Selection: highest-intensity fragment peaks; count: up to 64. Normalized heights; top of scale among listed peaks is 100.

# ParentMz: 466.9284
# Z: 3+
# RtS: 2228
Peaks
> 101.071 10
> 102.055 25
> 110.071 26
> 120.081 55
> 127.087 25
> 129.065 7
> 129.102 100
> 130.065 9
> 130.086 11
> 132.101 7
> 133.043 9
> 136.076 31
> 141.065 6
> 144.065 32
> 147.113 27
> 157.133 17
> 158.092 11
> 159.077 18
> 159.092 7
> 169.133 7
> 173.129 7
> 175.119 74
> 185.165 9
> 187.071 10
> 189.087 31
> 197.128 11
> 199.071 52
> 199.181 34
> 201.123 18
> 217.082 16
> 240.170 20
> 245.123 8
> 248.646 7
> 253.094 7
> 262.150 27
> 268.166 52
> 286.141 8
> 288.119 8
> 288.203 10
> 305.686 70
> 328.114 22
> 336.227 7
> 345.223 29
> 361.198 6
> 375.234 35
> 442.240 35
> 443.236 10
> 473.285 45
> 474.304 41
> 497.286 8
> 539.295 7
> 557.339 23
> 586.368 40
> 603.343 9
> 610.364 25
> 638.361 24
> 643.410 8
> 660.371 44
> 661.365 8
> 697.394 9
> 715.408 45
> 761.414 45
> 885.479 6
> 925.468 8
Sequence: LGRDPVTGEVISR (99%)
Elemental formula: C59H103N19O20
Calculated monoisotopic mass: 1397.7627 Da
Error: +0.5 ppm
Explained intensity: 30%
Bonds covered: 9 of 12
From protein: PH domain-containing protein (DPMN_021000, A0A9D4SAQ1)
Location: 236-248
Species: Dreissena polymorpha
Measured neutral mass: 1397.763 Da
Residues the ladder does not order: L1-D4
Assigned peaks: imm(E) at 102.055, y1-NH3 at 158.092, y1 at 175.119, y2-NH3 at 245.123, y2 at 262.150, internal GEV at 286.141, internal TGE at 288.119, b7-H2O++ at 361.198, y3 at 375.234, b4 at 442.240, y4 at 474.304, b5 at 539.295, y5 at 603.343, a6 at 610.364, b6 at 638.361, y6 at 660.371, y7 at 761.414, b9 at 925.468

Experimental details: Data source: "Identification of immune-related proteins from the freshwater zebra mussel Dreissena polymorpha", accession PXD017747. Sample: Dreissena polymorpha. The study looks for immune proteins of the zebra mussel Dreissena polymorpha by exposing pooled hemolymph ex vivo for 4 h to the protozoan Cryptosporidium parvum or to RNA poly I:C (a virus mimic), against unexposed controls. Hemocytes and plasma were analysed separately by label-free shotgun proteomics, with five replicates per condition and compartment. Enzymatic digestion was performed using trypsin. The peptides were measured on Q Exactive HF.